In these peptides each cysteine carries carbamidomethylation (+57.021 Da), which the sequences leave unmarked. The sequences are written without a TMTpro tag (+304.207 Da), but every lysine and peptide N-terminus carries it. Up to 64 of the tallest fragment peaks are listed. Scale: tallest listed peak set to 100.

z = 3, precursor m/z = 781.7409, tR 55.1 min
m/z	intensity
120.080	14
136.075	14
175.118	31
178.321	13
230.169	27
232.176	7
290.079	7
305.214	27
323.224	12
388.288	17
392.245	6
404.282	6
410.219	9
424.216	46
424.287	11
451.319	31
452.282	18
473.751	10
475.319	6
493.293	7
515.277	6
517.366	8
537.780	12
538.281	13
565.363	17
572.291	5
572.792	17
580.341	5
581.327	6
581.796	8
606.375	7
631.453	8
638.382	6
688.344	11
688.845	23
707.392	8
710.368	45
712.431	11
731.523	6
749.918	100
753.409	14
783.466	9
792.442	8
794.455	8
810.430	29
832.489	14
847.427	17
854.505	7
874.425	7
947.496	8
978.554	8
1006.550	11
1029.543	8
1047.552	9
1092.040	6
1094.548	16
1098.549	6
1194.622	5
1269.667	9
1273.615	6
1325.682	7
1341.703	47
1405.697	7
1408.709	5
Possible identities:
* STLSTYLEDCKFDR (confidence 0.90)
PTMs: only the fixed ones
Share of listed intensity explained: 17%
From protein: COMM domain-containing protein 3 (COMMD3, Q9UBI1)
Protein positions: 81-94
Residues whose order the peaks leave open: S4-T5, Y6-L7, C10-D13
Peak annotations:
120.080	14	imm F
136.075	14	imm Y
175.118	31	y1
178.321	13	unknown
230.169	27	unknown
232.176	7	unknown
290.079	7	unknown
305.214	27	tag ion
323.224	12	unknown
388.288	17	unknown
392.245	6	b1
404.282	6	unknown
410.219	9	unknown
424.216	46	unknown
424.287	11	unknown
451.319	31	unknown
452.282	18	unknown
473.751	10	unknown
475.319	6	unknown
493.293	7	b2
515.277	6	y5++
517.366	8	unknown
537.780	12	unknown
538.281	13	unknown
565.363	17	unknown
572.291	5	unknown
572.792	17	y6++
580.341	5	unknown
581.327	6	unknown
581.796	8	unknown
606.375	7	b3
631.453	8	unknown
638.382	6	unknown
688.344	11	unknown
688.845	23	unknown
707.392	8	unknown
710.368	45	unknown
712.431	11	unknown
731.523	6	unknown
749.918	100	unknown
753.409	14	unknown
783.466	9	unknown
792.442	8	unknown
794.455	8	b5
810.430	29	unknown
832.489	14	unknown
847.427	17	unknown
854.505	7	unknown
874.425	7	unknown
947.496	8	unknown
978.554	8	unknown
1006.550	11	unknown
1029.543	8	y5
1047.552	9	unknown
1092.040	6	unknown
1094.548	16	unknown
1098.549	6	unknown
1194.622	5	unknown
1269.667	9	unknown
1273.615	6	y7
1325.682	7	unknown
1341.703	47	unknown
1405.697	7	unknown
1408.709	5	unknown

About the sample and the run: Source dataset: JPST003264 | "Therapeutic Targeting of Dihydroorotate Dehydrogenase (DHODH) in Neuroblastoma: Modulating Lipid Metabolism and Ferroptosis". Taxonomy: Homo sapiens. Experimental condition: strain: SK-N-BE(2)C; material: cells; medium: DMEM with 10% fetal bovine serum; mixed conditions: Regorafenib vs DMSO vehicle, DHODH shRNA knockdown vs LacZ control; fraction: fraction 7. Protein cleavage by trypsin. The instrument in this experiment was Orbitrap Fusion Lumos; ions were fragmented by HCD.